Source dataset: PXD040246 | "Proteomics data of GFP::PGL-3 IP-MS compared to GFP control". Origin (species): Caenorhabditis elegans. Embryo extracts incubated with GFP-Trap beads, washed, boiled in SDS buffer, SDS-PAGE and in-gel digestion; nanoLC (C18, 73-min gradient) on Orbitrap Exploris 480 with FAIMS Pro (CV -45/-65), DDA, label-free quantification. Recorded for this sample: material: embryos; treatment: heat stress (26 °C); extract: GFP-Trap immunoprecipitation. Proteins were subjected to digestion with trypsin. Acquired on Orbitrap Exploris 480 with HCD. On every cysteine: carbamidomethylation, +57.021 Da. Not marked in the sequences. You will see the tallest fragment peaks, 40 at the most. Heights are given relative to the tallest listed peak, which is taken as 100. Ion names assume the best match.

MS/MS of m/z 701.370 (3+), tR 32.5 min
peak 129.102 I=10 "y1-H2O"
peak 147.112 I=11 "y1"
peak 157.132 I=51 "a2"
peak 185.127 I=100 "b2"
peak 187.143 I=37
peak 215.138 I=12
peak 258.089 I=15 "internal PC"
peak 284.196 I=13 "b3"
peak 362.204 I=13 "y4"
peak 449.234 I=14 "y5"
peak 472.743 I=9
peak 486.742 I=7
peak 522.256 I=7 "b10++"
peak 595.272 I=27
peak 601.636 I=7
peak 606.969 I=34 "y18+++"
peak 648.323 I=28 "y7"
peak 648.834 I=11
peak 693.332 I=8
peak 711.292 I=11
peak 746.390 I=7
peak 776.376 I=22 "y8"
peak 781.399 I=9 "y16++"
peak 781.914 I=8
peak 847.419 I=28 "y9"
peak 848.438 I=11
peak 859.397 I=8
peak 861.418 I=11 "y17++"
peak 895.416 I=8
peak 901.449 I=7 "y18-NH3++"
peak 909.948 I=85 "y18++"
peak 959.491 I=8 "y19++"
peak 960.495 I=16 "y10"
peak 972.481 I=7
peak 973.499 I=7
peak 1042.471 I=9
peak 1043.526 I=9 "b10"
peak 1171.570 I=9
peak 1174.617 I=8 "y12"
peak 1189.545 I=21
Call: AIVPCTTGKDVIAQAQSGTGK
Chance of being right: 0.99
Modified residues: only the fixed ones; Chemical formula: C88H152N26O31S; Calculated monoisotopic mass: 2101.0838 Da; Explained intensity: 69%; Bonds covered: 13 of 20; From protein: Eukaryotic initiation factor 4A (inf-1, P27639); Position in protein: 59-79; Precursor neutral mass: 2101.088 Da